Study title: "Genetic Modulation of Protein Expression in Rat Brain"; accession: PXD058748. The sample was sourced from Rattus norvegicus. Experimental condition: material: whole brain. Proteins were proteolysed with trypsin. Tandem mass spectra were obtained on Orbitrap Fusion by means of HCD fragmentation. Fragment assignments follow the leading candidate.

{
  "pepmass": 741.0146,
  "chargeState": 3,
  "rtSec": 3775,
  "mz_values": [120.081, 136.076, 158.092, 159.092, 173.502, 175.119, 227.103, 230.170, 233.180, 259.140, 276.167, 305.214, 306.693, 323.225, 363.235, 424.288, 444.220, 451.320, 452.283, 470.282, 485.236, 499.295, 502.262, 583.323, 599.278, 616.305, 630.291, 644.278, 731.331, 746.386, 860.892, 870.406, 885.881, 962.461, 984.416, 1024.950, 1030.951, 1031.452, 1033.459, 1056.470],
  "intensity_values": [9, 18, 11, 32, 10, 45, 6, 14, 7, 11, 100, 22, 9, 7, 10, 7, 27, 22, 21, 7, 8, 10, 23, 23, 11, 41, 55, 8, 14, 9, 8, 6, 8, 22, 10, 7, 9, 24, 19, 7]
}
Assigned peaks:
mz,ion
276.167,y2
630.291,y10++
175.119,y1
616.305,y5
159.092,Imm-W
444.220,y7++
502.262,y4
583.323,b2
962.461,b5
305.214,tag ion
452.283,b1
136.076,Imm-Y
731.331,y6
259.140,y2-NH3
599.278,y5-NH3
158.092,y1-NH3
120.081,Imm-F
746.386,b3
485.236,y4-NH3
424.288,a1
1056.470,y9-NH3
870.406,y7-NH3
227.103,internal-PE
Candidate: (tmtpro)-FMYTDWADRDNPETR
ID confidence: 99%
Chemical formula: C91[13C]7H142N24[15N]2O31S | Intensity explained: 74% | Bond coverage: 10 of 14 | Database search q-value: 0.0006 | Protein match: Neuroligin-3 (Nlgn3, Q62889) | Residues: 456-470 | Protein's organism: Rattus norvegicus | Measured neutral mass: 2220.022 Da